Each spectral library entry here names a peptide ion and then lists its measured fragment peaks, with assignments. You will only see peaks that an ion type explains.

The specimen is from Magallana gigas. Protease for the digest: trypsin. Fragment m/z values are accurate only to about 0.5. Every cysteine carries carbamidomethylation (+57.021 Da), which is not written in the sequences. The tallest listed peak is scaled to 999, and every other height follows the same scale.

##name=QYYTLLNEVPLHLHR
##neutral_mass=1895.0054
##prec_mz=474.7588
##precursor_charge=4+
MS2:
[372.38,216] y9(3+)
[386.94,242] y6(2+)
[391.88,176] b6(2+)
[410.16,263] y10(3+)
[436.45,176] y7(2+)
[500.91,215] y8(2+)
[556.19,39] b4
[557.94,999] y9(2+)
[614.53,104] y10(2+)
[669.30,259] b5
[670.33,89] b5 13C
[675.43,36] y5
[782.38,59] b6
[783.41,26] b6 13C
P(correct): 99%

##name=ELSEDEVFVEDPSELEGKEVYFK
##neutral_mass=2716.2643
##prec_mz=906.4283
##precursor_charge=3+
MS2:
[685.34,109] y5
[686.45,37] y5 13C
[713.62,98] y12(2+)
[771.10,144] y13(2+)
[835.63,304] y14(2+)
[884.86,242] y15(2+)
[931.43,48] b8-18
[958.74,999] y16(2+)
[1008.17,287] y17(2+) or b18-18(2+)
[1048.60,44] b9
[1072.74,99] y18(2+) or b19-18(2+)
[1130.28,187] y19(2+)
[1237.99,132] y21(2+)
P(correct): 99%